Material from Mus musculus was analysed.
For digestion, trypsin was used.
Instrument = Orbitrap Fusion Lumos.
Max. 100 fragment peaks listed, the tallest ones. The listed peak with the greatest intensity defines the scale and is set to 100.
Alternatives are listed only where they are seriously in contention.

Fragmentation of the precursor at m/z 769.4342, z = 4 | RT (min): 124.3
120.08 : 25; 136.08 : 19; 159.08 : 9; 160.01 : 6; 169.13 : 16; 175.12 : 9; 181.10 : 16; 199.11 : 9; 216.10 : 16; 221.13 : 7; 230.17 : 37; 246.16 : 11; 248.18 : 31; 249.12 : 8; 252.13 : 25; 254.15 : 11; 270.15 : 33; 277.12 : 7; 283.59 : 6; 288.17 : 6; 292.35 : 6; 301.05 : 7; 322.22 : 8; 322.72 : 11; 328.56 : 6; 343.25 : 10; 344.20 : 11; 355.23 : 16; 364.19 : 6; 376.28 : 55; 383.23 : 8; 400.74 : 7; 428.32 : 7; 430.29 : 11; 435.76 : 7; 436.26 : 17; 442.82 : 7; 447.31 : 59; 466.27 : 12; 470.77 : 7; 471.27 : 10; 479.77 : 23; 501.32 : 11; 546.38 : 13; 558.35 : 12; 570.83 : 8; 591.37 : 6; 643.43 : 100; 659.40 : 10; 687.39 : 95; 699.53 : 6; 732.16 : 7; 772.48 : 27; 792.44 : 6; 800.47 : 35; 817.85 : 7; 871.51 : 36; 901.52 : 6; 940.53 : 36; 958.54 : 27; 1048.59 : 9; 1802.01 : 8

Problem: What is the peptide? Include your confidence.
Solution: (tmt)-LSAGELASLSASQVPTALTFEEPVAK(tmt) (0.99)

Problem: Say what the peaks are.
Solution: imm. F = 120.08 | SA internal = 159.08 | PT-H2O internal = 181.10 | PT internal = 199.11 | SQ internal = 216.10 | TF-CO internal = 221.13 | whole tag = 230.17 | TF internal = 249.12 | PTA-H2O internal = 252.13 | PTA internal = 270.15 | FE internal = 277.12 | y(4)^2 = 322.22 | b(1) = 343.25 | y(1) = 376.28 | PTAL internal = 383.23 | b(2) = 430.29 | y(2) = 447.31 | b(3) = 501.32 | y(3) = 546.38 | b(4) = 558.35 | y(4) = 643.43 | a(5) = 659.40 | b(5) = 687.39 | y(5) = 772.48 | b(6) = 800.47 | b(7) = 871.51 | y(6) = 901.52 | b(8)-H2O = 940.53 | b(8) = 958.54 | y(7) = 1048.59